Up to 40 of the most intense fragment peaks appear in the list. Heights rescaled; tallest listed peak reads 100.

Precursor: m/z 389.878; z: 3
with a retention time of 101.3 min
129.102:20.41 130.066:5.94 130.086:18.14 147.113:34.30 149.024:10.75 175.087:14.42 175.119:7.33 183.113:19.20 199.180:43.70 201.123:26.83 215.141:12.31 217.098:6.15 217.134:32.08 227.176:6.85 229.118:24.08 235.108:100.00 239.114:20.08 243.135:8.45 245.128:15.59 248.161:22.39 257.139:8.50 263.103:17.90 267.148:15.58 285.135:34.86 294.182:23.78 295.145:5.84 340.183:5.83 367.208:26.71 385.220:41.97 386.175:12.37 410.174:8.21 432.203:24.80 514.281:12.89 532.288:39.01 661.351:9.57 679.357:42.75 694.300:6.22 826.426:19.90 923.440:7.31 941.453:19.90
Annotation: 129.102 -> y1-H2O, 130.086 -> y1-NH3, 147.113 -> y1, 199.180 -> a2, 201.123 -> LD-CO internal, 227.176 -> b2, 229.118 -> LD internal, 235.108 -> DF-CO internal, 239.114 -> HT internal, 248.161 -> y2, 257.139 -> FH-CO internal, 263.103 -> DF internal, 267.148 -> FF-CO internal, 285.135 -> FH internal, 295.145 -> FF internal, 340.183 -> y5 2+, 367.208 -> y3-H2O, 385.220 -> y3, 410.174 -> DFF internal, 432.203 -> FFH internal, 514.281 -> y4-H2O, 532.288 -> y4, 661.351 -> y5-H2O, 679.357 -> y5, 826.426 -> y6, 923.440 -> y7-H2O, 941.453 -> y7
Candidates, best first:
* ILDFFFHTK: 0.99
Formula: C59H82N12O13
Theoretical neutral mass: 1166.6124 Da
Bond coverage: 7 of 8
Residues the ladder does not order: none

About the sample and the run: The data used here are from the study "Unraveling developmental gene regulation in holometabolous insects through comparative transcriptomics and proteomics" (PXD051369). The sample analysed here came from Bombyx mori. Conditions of this sample: material: whole animal; time: egg, freshly laid (white); stage: egg. Digest: trypsin. Instrument: Orbitrap Exploris 480; fragmentation: HCD.